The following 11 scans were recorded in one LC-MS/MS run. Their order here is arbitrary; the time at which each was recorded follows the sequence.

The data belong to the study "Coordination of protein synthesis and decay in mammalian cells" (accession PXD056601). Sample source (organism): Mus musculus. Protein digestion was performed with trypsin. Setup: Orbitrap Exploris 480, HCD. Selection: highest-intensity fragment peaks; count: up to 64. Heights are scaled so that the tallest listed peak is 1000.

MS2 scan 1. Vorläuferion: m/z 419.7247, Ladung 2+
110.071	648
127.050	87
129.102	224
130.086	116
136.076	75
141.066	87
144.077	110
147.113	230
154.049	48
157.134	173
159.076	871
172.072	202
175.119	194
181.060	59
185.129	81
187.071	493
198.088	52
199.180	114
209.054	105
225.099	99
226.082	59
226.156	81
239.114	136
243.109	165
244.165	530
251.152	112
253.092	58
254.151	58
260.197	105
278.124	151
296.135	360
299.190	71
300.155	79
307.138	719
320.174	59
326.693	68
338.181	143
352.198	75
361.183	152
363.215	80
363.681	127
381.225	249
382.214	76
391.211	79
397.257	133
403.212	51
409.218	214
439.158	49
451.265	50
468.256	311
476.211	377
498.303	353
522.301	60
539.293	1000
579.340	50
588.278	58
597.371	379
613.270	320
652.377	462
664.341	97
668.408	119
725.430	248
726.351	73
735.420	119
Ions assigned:
147.113,y1
244.165,y2
381.225,y3
468.256,y4
539.293,y5
652.377,y6
326.693,y6(2+)
187.071,b2
300.155,b3
129.102,y1-H2O
130.086,y1-NH3
226.156,y2-H2O
363.215,y3-H2O
159.076,a2
157.134,int AL-CO
185.129,int AL
225.099,int SH
278.124,int ASH-H2O
296.135,int ASH
409.218,int LASH
110.071,imm H
Possible sequences:
1. DALASHPK (very strong)
Elution time: 32.8 minutes

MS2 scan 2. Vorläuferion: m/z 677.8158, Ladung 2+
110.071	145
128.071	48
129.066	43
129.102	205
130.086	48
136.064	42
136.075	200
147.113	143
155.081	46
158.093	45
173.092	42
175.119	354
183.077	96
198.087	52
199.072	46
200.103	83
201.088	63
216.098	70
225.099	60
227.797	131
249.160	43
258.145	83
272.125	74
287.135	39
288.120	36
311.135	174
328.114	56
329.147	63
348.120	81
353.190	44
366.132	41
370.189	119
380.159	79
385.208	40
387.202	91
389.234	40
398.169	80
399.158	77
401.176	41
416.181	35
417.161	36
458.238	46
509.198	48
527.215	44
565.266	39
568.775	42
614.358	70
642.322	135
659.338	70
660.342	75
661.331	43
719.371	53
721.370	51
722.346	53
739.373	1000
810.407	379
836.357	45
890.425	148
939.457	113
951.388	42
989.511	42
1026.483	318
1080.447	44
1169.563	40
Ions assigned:
175.119,y1
387.202,y3
458.238,y4
642.322,y6
739.373,y7
370.189,y7(2+)
810.407,y8
939.457,y9
1026.483,y10
201.088,b2
329.147,b3
416.181,b4
158.093,y1-NH3
721.370,y7-H2O
722.346,y7-NH3
568.775,y11-H2O(2+)
183.077,b2-H2O
311.135,b3-H2O
398.169,b4-H2O
399.158,b4-NH3
527.215,b5-H2O
951.388,b10-NH3
173.092,a2
198.087,int QS-H2O
200.103,int AQ
216.098,int QS
287.135,int AQS
288.120,int SEA
565.266,int PPSAPD
Possible sequences:
1. EAQSEAPPSAPDR (very strong)
Elution time: 46.4 minutes

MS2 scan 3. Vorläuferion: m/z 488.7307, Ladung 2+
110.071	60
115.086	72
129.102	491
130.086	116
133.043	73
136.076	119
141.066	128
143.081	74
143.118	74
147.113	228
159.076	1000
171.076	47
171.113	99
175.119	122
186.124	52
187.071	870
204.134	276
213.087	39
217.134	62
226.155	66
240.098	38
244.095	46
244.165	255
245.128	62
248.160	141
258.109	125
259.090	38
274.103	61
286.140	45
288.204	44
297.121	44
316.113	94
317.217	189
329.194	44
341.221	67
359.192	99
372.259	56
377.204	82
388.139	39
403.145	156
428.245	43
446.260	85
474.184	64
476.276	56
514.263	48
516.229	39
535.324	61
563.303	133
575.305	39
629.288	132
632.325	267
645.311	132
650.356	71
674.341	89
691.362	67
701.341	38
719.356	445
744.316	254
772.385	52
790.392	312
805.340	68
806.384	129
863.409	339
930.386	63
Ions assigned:
147.113,y1
204.134,y2
317.217,y3
446.260,y4
575.305,y5
632.325,y6
719.356,y7
790.392,y8
187.071,b2
258.109,b3
129.102,y1-H2O
130.086,y1-NH3
186.124,y2-H2O
428.245,y4-H2O
701.341,y7-H2O
772.385,y8-H2O
240.098,b3-H2O
159.076,a2
115.086,int AA-CO
143.081,int AA
143.118,int IG-CO
171.113,int IG
259.090,int EE
274.103,int SGE
316.113,int GEE
403.145,int SGEE
Possible sequences:
1. DAASGEEIGK (very strong)
Likely also present: LRDEDDADYKPK, 3+, precursor 488.90. Ions: y2 244.165, y3 372.259, b4 514.263, y4 535.324, b5 629.288, b6 744.316
Elution time: 40.4 minutes

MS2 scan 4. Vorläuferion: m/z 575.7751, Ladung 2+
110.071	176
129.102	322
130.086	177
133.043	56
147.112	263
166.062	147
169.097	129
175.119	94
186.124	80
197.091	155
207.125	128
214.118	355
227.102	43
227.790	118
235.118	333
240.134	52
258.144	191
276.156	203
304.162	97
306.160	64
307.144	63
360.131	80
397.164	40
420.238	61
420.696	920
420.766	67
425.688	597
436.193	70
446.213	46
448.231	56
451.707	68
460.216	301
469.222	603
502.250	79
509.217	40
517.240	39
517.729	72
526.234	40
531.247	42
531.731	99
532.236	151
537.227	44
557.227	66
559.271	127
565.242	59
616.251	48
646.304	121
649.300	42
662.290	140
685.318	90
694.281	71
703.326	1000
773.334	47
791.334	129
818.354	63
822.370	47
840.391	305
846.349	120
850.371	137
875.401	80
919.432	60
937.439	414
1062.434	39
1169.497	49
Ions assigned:
147.112,y1
276.156,y2
502.250,y4
559.271,y5
646.304,y6
703.326,y7
840.391,y8
420.696,y8(2+)
937.439,y9
469.222,y9(2+)
214.118,b2
448.231,b4
649.300,b7
875.401,b9
129.102,y1-H2O
130.086,y1-NH3
258.144,y2-H2O
685.318,y7-H2O
822.370,y8-H2O
919.432,y9-H2O
460.216,y9-H2O(2+)
517.240,y10-H2O(2+)
517.729,y10-NH3(2+)
197.091,b2-NH3
186.124,a2
420.238,a4
207.125,int PH-CO
227.102,int PE
235.118,int PH
436.193,int PHGSG
110.071,imm H
Possible sequences:
1. VNPHGSGPEEK (very strong)
Elution time: 29.6 minutes

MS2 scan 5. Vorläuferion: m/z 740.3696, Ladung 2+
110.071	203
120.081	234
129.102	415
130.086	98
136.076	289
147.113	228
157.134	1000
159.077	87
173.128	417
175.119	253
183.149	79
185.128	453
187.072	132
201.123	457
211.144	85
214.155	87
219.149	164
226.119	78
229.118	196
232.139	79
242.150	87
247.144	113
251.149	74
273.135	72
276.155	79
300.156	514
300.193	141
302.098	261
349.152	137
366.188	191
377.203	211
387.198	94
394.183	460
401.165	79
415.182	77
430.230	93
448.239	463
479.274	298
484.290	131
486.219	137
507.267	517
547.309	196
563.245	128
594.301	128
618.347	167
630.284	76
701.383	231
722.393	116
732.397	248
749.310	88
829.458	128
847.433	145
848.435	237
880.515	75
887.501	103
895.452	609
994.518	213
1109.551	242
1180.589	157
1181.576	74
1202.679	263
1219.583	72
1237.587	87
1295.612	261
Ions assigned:
147.113,y1
276.155,y2
377.203,y3
448.239,y4
547.309,y5
618.347,y6
895.452,y8
994.518,y9
1109.551,y10
1180.589,y11
1295.612,y12
185.128,b2
300.156,b3
486.219,b5
129.102,y1-H2O
130.086,y1-NH3
430.230,y4-H2O
157.134,a2
159.077,int DA-CO
187.072,int DA
201.123,int LD-CO
229.118,int LD
242.150,int AVA
302.098,int DAD
349.152,int YNA
401.165,int DADV
415.182,int LDAD
136.076,imm Y
Possible sequences:
1. ALDADVYNAVATEK (very strong)
Elution time: 88.4 minutes

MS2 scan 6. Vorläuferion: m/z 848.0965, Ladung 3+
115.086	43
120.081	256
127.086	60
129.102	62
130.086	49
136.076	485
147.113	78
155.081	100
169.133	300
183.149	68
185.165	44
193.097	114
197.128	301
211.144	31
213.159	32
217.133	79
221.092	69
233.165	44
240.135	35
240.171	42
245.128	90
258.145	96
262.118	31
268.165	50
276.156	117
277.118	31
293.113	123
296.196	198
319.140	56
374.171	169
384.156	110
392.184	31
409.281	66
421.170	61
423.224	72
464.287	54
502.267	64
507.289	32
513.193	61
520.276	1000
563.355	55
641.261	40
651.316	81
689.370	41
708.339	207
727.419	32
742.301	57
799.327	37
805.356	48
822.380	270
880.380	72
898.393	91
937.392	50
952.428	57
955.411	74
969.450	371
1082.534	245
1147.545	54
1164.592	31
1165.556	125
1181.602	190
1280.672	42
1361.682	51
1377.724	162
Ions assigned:
147.113,y1
276.156,y2
423.224,y3
520.276,y4
651.316,y5
708.339,y6
822.380,y7
969.450,y8
1082.534,y9
1181.602,y10
1280.672,y11
1377.724,y12
689.370,y12(2+)
221.092,b2
384.156,b3
513.193,b4
641.261,b5
742.301,b6
799.327,b7
898.393,b8
955.411,b9
1165.556,b11
1361.682,b13
129.102,y1-H2O
130.086,y1-NH3
258.145,y2-H2O
502.267,y4-H2O
805.356,y7-NH3
952.428,y8-NH3
880.380,b8-H2O
1147.545,b11-H2O
193.097,a2
127.086,int GP-CO
155.081,int GP
169.133,int PV-CO
183.149,int PL-CO
185.165,int VL-CO
197.128,int PV
211.144,int PL
213.159,int VL
217.133,int PF-CO
245.128,int PF
262.118,int FN
268.165,int GPL
277.118,int FE
293.113,int YE
296.196,int PVV
319.140,int FNG
374.171,int PFE
409.281,int LPVV
421.170,int YEQ
120.081,imm F
136.076,imm Y
Possible sequences:
1. GYYEQTGVGPLPVVLFNGMPFEK (very strong)
Elution time: 131.8 minutes

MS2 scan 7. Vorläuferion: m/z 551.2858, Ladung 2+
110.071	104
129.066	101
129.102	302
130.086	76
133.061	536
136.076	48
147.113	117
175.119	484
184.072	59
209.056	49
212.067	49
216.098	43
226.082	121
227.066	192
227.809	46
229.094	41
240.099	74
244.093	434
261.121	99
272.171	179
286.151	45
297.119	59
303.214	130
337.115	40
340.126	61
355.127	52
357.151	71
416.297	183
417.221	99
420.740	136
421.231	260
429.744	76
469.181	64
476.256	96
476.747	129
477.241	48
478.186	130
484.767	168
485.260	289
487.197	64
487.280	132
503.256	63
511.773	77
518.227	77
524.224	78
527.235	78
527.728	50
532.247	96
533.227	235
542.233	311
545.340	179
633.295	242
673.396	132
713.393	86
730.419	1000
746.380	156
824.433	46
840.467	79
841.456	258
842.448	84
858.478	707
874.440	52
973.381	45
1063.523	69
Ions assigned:
175.119,y1
303.214,y2
416.297,y3
545.340,y4
673.396,y5
730.419,y6
858.478,y7
429.744,y7(2+)
244.093,b2
713.393,y6-NH3
840.467,y7-H2O
841.456,y7-NH3
420.740,y7-H2O(2+)
421.231,y7-NH3(2+)
484.767,y8-H2O(2+)
485.260,y8-NH3(2+)
226.082,b2-H2O
227.066,b2-NH3
355.127,b3-NH3
216.098,a2
Possible sequences:
1. DQQGQELKR (very strong)
Elution time: 32.5 minutes

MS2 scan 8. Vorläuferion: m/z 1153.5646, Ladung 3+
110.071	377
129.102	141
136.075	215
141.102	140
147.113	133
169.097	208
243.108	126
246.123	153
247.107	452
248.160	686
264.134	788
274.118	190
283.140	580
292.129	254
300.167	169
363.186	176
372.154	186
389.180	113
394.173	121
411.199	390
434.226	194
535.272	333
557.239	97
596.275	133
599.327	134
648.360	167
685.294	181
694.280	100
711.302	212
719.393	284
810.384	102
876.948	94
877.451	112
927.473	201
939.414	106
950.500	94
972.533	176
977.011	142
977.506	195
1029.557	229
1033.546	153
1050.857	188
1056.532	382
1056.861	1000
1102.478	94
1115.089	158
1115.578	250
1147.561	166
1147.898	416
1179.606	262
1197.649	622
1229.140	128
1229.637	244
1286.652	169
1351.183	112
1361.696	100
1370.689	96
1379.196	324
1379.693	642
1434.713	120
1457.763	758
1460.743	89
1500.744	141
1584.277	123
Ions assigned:
147.113,y1
248.160,y2
363.186,y3
434.226,y4
535.272,y5
648.360,y6
719.393,y7
972.533,y10
1029.557,y11
1197.649,y13
599.327,y13(2+)
1457.763,y15
876.948,y18(2+)
927.473,y19(2+)
977.011,y20(2+)
1033.546,y21(2+)
1115.089,y22(2+)
1179.606,y23(2+)
1229.140,y24(2+)
1286.652,y25(2+)
1379.196,y27(2+)
1584.277,y31(2+)
1056.532,y31(3+)
292.129,b2
389.180,b3
129.102,y1-H2O
1370.689,y27-NH3(2+)
1434.713,y28-NH3(2+)
274.118,b2-H2O
372.154,b3-NH3
557.239,b5-NH3
685.294,b6-NH3
264.134,a2
1147.561,precursor-H2O(3+)
1147.898,precursor-NH3(3+)
141.102,int PA-CO
169.097,int PA
243.108,int NQ
283.140,int PAN
411.199,int PANQ
596.275,int PANQGQ
110.071,imm H
136.075,imm Y
877.451,y18(2+)+i
977.506,y20(2+)+i
1056.861,y31(3+)+i
1229.637,y24(2+)+i
1379.693,y27(2+)+i
Possible sequences:
1. QYPANQGQDVEYLVTGTHPYPAGPGVALTADTK (very strong)
Elution time: 109.8 minutes

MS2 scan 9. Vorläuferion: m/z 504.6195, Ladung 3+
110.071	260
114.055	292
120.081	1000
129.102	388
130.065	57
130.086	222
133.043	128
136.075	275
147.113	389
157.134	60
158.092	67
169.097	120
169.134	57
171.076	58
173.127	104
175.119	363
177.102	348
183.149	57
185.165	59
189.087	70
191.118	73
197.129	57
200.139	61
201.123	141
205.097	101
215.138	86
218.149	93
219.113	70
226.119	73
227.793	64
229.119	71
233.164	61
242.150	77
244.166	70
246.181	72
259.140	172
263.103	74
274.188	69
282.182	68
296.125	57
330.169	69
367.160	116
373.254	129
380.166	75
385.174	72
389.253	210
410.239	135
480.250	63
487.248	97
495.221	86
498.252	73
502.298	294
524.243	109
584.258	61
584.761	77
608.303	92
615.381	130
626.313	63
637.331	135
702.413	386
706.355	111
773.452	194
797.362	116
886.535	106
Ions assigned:
175.119,y1
274.188,y2
373.254,y3
502.298,y4
615.381,y5
702.413,y6
773.452,y7
886.535,y8
385.174,b4
498.252,b5
626.313,b6
158.092,y1-NH3
296.125,b3-H2O
367.160,b4-H2O
480.250,b5-H2O
608.303,b6-H2O
189.087,a2
282.182,int PAI
330.169,int SLE
410.239,int PAIQ
Possible sequences:
1. ESPAIQLASLEVVR (very strong)
Elution time: 113.5 minutes

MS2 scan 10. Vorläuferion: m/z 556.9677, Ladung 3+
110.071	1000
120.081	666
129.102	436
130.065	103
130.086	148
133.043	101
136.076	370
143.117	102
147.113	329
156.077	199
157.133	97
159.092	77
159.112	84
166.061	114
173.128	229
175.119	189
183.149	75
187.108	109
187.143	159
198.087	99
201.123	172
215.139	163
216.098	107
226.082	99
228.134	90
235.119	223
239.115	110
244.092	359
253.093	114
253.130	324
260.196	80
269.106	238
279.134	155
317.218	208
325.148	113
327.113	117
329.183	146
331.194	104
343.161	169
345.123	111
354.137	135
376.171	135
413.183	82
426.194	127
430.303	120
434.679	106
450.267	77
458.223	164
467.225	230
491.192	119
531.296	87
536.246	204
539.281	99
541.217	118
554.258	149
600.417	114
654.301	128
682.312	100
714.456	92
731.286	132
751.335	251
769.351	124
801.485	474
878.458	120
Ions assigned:
147.113,y1
260.196,y2
317.218,y3
159.112,y3(2+)
430.303,y4
600.417,y6
714.456,y7
801.485,y8
239.115,b2
354.137,b3
467.225,b4
554.258,b5
682.312,b6
769.351,b7
129.102,y1-H2O
130.086,y1-NH3
536.246,b5-H2O
751.335,b7-H2O
376.171,b7-H2O(2+)
426.194,b8-NH3(2+)
329.183,int ISQ
110.071,imm H
Possible sequences:
1. HTDISQSVSNGLIGIK (very strong)
Elution time: 88.5 minutes

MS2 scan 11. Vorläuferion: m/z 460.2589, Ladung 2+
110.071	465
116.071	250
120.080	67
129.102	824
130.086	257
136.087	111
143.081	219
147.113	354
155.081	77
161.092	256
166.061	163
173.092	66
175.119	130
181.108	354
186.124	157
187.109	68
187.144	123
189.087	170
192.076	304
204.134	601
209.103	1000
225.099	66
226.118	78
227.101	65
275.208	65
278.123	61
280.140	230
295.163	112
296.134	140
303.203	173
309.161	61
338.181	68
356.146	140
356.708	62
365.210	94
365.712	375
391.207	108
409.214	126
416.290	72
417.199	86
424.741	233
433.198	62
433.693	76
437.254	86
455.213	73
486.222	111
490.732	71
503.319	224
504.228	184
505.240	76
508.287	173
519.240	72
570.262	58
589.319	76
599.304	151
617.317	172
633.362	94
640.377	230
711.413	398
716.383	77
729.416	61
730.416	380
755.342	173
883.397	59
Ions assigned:
147.113,y1
204.134,y2
303.203,y3
416.290,y4
503.319,y5
640.377,y6
711.413,y7
424.741,y8(2+)
209.103,b2
280.140,b3
417.199,b4
504.228,b5
617.317,b6
309.161,b6(2+)
716.383,b7
129.102,y1-H2O
130.086,y1-NH3
186.124,y2-H2O
187.109,y2-NH3
486.222,b5-H2O
599.304,b6-H2O
181.108,a2
589.319,a6
225.099,int HS
278.123,int AHS-H2O
296.134,int AHS
338.181,int HSL
110.071,imm H
Possible sequences:
1. AHAHSLVGK (very strong)
Elution time: 30.6 minutes